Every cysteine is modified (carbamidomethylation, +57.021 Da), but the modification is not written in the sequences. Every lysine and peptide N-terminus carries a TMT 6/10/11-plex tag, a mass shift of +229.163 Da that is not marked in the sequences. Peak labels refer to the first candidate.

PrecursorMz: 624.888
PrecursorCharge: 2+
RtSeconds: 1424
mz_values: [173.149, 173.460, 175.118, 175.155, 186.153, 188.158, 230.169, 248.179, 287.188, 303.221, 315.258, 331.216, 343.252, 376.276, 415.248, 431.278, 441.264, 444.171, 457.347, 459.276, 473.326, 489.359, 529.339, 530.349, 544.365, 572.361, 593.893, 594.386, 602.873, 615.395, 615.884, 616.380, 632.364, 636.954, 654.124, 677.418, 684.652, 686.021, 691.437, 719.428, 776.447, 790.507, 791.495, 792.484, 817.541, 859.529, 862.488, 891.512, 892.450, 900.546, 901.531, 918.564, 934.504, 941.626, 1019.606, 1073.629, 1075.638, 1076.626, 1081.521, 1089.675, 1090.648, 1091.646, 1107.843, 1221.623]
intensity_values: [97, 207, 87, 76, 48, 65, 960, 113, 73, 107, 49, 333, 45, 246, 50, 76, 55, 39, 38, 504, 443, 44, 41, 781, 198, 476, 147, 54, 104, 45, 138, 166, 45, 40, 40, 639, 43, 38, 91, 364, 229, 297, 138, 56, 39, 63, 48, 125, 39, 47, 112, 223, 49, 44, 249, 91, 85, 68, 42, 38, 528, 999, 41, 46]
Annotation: y1 +K = 376.276; y2 +P = 473.326; y3 +G = 530.349; y4 +F = 677.418; y5 +L = 790.507; y6 +Q = 918.564; b1 +T = 331.216; b2 +Q = 459.276; b3 +L = 572.361; b4 +F = 719.428; b5 +G = 776.447; y6-NH3 = 901.531; b2-H2O = 441.264; a1 = 303.221; a2 = 431.278; a3 = 544.365; a4 = 691.437; prec-H2O^2 = 615.884; prec-NH3^2 = 616.380; tag ion = 230.169
Interpretation: TQLFGPK
Match confidence: firm
Modifications: only the fixed ones | Formula: C53[13C]8H99N11[15N]2O14 | Theoretical neutral mass: 1247.7644 Da | Intensity explained: 59% | Bond coverage: 6 of 6 | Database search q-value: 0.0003 | Precursor neutral mass: 1247.761 Da | Order not shown by the fragments: none

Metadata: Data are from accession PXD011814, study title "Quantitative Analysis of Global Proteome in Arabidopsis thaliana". This sample is of Arabidopsis thaliana origin. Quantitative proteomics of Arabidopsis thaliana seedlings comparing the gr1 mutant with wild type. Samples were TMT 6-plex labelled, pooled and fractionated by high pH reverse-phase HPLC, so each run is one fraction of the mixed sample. Conditions of this sample: material: seedling. The proteins underwent trypsin digestion. Peptides were fragmented with HCD and the spectra were recorded on Q Exactive.